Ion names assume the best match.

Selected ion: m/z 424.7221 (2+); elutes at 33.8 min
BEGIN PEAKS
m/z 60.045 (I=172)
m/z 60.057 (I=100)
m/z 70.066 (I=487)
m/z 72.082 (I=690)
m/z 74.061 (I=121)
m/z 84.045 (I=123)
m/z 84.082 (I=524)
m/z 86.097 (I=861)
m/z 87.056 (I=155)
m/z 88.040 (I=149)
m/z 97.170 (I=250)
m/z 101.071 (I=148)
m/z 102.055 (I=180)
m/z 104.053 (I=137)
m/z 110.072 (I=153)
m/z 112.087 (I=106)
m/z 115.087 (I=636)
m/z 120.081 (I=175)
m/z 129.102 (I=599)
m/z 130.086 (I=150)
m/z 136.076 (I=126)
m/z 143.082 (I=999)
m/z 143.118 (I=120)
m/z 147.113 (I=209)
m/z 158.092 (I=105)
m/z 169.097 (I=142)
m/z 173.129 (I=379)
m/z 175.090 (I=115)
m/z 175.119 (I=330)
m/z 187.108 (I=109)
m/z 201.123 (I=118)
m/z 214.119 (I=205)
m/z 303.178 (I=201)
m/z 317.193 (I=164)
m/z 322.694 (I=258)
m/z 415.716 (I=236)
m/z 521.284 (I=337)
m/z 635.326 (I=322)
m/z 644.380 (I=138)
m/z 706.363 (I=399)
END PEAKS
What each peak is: [(87.056, "imm. N"), (112.087, "imm. R-NH3"), (115.087, "a2"), (120.081, "imm. F"), (143.082, "b2"), (158.092, "y1-NH3"), (175.119, "y1"), (214.119, "b3"), (317.193, "y3"), (415.716, "parent-H2O²⁺"), (521.284, "y5"), (635.326, "y6"), (706.363, "y7")]
Leading candidate: AAANGFAAR
Posterior probability: 0.99
Modified residues: none
Calculated mass: 847.4300 Da
Precursor mass error: -0.5 ppm
Matched intensity: 38%
Bonds covered: 5 of 8
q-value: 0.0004
Source protein: E3 ubiquitin-protein ligase mind-bomb (mib1, Q9VUX2)
Residues: 528-536
Species: Drosophila melanogaster
Measured neutral mass: 847.430 Da

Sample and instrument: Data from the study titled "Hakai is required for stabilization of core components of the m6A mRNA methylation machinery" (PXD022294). Material from Drosophila melanogaster was analysed. Sample details: strain: S2R+; material: cells; genotype: control knockdown (lacZ dsRNA). The proteins underwent trypsin digestion. Fragmentation by HCD; spectra measured on Q Exactive Plus.